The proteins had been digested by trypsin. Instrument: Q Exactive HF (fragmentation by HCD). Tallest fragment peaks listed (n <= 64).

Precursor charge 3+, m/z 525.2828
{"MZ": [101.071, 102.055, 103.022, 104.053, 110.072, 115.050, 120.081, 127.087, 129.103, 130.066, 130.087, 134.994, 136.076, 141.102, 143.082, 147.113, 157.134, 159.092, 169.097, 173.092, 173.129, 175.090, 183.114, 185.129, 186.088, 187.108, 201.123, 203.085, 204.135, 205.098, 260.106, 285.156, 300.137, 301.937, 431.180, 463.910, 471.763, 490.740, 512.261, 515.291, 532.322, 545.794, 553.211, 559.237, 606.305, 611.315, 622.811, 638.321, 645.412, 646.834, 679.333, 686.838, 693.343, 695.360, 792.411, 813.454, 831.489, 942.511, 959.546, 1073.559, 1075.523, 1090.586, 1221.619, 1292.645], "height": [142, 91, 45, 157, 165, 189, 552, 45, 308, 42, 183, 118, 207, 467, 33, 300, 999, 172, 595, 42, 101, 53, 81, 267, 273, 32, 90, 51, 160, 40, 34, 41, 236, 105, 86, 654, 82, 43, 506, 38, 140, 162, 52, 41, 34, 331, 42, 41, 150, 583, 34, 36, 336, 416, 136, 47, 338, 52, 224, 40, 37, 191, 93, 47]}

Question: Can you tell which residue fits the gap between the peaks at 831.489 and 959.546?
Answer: Difference 128.057, in line with glutamine (Q) (residue mass 128.059).

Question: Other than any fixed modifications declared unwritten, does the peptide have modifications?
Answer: Negative.

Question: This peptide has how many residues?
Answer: 13 residues.

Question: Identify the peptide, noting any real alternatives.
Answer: {"ALPAMMQWIRTQK": 0.99}

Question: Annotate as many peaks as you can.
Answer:
| m/z | ion |
|---|---|
| 147.113 | y1 |
| 532.322 | y4 |
| 645.412 | y5 |
| 831.489 | y6 |
| 959.546 | y7 |
| 1090.586 | y8 |
| 545.794 | y8^2 |
| 1221.619 | y9 |
| 611.315 | y9^2 |
| 1292.645 | y10 |
| 646.834 | y10^2 |
| 695.360 | y11^2 |
| 463.910 | y11^3 |
| 185.129 | b2 |
| 129.103 | y1-H2O |
| 130.087 | y1-NH3 |
| 515.291 | y4-NH3 |
| 942.511 | y7-NH3 |
| 471.763 | y7-NH3^2 |
| 1073.559 | y8-NH3 |
| 638.321 | y10-NH3^2 |
| 686.838 | y11-NH3^2 |
| 157.134 | a2 |
| 141.102 | internal PA-CO |
| 169.097 | internal PA |
| 175.090 | internal AM-CO |
| 203.085 | internal AM |
| 260.106 | internal MQ |
| 300.137 | internal PAM |
| 431.180 | internal PAMM |
| 559.237 | internal PAMMQ |
| 101.071 | imm. Q |
| 104.053 | imm. M |
| 159.092 | imm. W |